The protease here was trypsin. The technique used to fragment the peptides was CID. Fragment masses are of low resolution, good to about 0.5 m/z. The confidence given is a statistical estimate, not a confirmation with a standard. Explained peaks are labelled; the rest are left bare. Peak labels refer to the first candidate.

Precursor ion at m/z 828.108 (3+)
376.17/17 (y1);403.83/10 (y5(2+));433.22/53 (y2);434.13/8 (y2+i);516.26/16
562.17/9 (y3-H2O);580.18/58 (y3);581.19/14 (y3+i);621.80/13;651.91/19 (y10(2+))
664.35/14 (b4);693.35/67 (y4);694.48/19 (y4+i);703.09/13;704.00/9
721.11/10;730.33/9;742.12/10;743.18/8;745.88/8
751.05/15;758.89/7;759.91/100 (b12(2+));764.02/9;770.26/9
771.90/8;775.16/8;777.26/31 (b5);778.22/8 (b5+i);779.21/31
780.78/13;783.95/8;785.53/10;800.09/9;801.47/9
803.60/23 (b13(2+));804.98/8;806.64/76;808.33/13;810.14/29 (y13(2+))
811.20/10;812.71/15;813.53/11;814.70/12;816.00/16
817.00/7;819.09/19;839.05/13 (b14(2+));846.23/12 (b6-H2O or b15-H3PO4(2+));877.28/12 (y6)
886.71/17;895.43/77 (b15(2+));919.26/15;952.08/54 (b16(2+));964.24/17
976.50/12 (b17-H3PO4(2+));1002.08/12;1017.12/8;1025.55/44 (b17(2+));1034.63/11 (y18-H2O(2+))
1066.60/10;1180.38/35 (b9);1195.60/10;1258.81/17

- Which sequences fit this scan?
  {"(tmt)-S(ph)PGLLSSDNPQLSALLM(ox)GK(tmt)": "95%"}

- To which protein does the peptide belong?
  Lysine-specific demethylase 6A (Kdm6a, O70546), residues 769 to 787.

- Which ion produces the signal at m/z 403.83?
  m/z 403.83: y5(2+), the last 5 residues (LLMGK), charge 2+.